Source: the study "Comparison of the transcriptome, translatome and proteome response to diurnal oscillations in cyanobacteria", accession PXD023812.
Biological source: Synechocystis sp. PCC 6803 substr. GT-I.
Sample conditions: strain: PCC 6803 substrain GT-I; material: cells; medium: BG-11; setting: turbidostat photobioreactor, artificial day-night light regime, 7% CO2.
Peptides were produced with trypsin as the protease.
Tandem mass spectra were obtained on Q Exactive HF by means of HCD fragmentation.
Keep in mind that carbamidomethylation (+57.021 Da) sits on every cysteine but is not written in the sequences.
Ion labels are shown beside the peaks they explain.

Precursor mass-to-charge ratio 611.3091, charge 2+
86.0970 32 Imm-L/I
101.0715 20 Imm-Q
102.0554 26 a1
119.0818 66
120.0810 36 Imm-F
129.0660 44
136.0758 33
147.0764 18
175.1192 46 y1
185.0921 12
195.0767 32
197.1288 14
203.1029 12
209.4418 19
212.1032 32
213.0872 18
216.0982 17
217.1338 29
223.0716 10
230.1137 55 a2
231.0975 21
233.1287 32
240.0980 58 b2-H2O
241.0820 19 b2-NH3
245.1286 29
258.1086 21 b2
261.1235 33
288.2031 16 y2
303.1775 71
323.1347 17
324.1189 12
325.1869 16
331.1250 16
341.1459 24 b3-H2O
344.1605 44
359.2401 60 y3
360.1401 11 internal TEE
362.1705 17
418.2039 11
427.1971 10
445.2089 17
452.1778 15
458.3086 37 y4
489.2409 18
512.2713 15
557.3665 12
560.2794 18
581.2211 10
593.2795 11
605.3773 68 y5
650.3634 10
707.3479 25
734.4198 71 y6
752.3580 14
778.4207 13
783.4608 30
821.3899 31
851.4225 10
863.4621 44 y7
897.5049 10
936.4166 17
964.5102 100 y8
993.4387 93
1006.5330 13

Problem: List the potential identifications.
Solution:
1. EQTEEFVAIR, probability 99%